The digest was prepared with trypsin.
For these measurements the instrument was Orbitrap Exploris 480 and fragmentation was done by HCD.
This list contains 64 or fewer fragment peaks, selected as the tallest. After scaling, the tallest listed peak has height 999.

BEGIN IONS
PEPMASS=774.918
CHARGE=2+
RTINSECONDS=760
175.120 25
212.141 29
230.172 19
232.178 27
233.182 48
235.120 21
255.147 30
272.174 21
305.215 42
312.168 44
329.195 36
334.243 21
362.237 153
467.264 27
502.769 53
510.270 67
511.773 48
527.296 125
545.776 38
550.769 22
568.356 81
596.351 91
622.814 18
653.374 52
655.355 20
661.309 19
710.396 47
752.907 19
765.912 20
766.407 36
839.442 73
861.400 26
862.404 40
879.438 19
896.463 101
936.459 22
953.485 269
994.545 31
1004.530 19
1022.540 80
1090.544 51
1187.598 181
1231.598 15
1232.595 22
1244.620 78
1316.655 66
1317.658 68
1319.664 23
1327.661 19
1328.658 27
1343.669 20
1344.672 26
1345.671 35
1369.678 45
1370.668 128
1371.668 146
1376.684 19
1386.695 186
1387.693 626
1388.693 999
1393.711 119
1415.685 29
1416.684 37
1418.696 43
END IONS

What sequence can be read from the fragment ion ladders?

The precursor is at m/z 774.918, its charge is 2+, and its neutral mass is 1547.821 Da.

The y series is read from the C-terminus and starts from water plus a proton (19.018):
y1 175.120: +156.102 = R
y2 272.174: +97.054 = P
y3 329.195: +57.021 = G
y5 527.296: +198.101 = a gap, perhaps P + T
y6 655.355: +128.059 = Q
y8 839.442: +184.087 = a gap, perhaps P + S
y9 896.463: +57.021 = G
y10 953.485: +57.022 = G
y11 1090.544: +137.059 = H
y12 1187.598: +97.054 = P
Gap from the last y ion to MH+: 361.23 = G with the terminal +304.21

b ions, from the N-terminus, starting at a proton (1.007):
b1 362.237: +361.230 = G with the terminal +304.21
b3 596.351: +234.114 = a gap, perhaps A + Y, or F + S, or H + P
b4 653.374: +57.023 = G
b5 710.396: +57.022 = G
b ion 1022.540: +312.144 = a stretch of undetermined residues

That gives [+304.2071]-GPHGG(184.087 Da)Q(198.101 Da)GPR; these steps do not settle the rest.

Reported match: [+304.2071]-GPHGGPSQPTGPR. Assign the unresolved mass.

184.087 Da is PS, whose residues add up to 184.085.
198.101 Da is PT, whose residues add up to 198.100.
The peptide's calculated mass is 1547.813 Da.

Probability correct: 99%
Matched peaks: 175.120 y1 | 255.147 y2-NH3 | 272.174 y2 | 305.215 whole tag | 312.168 y3-NH3 | 329.195 y3 | 334.243 a1 | 362.237 b1 | 502.769 b8-H2O²⁺ | 510.270 y5-NH3 | 511.773 b8²⁺ | 527.296 y5 | 545.776 y11²⁺ | 568.356 a3 | 596.351 b3 | 653.374 b4 | 655.355 y6 | 710.396 b5 | 765.912 prec-H2O²⁺ | 766.407 prec-NH3²⁺ | 839.442 y8 | 879.438 y9-NH3 | 896.463 y9 | 936.459 y10-NH3 | 953.485 y10 | 994.545 a8 | 1004.530 b8-H2O | 1022.540 b8 | 1090.544 y11 | 1187.598 y12